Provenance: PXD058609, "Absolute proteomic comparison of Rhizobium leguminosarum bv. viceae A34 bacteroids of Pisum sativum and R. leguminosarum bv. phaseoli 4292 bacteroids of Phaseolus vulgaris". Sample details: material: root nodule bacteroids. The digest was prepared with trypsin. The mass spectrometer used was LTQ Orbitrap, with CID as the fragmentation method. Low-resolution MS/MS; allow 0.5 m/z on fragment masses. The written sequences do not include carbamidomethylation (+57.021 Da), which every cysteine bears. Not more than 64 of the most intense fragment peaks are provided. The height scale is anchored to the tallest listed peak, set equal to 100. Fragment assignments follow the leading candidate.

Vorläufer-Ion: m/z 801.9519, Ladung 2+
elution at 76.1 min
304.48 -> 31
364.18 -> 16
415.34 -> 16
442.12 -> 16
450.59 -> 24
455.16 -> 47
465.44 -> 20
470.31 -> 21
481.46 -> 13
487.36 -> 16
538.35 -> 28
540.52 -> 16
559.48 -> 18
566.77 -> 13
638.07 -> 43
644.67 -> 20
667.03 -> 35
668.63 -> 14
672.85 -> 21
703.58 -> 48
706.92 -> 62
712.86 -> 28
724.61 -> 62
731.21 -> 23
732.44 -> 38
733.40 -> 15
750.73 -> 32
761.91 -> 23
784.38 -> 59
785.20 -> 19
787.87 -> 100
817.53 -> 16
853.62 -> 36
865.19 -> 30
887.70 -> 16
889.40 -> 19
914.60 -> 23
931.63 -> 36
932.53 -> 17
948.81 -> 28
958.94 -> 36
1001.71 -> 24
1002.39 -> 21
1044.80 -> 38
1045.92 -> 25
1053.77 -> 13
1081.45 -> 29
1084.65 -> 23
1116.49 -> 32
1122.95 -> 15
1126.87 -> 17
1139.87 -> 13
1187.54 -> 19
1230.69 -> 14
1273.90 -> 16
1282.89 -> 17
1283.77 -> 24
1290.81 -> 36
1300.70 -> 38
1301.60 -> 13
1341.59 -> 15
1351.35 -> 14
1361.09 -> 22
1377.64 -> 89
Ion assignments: [(487.36, "y4"), (703.58, "y6"), (931.63, "y8"), (1044.80, "y9"), (1290.81, "y11"), (1377.64, "y12"), (559.48, "b5"), (1001.71, "b9"), (1116.49, "b10"), (1187.54, "b11"), (1300.70, "b12"), (470.31, "y4-17"), (914.60, "y8-17"), (1282.89, "b12-18"), (1283.77, "b12-17"), (932.53, "y8 M+1"), (1045.92, "y9 M+1"), (1301.60, "b12 M+1")]
Possible peptides:
#1 KPSFVLDLTDAIQR	99%
Mods: none
Elemental formula: C72H119N19O22
Calculated mass: 1601.8777 Da
Precursor error: +7.2 ppm
Bonds covered: 9 of 13
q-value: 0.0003
Protein match: Tyrosinase (GGE66_006743, A0A7W7E3W6)
Taxon: Rhizobium leguminosarum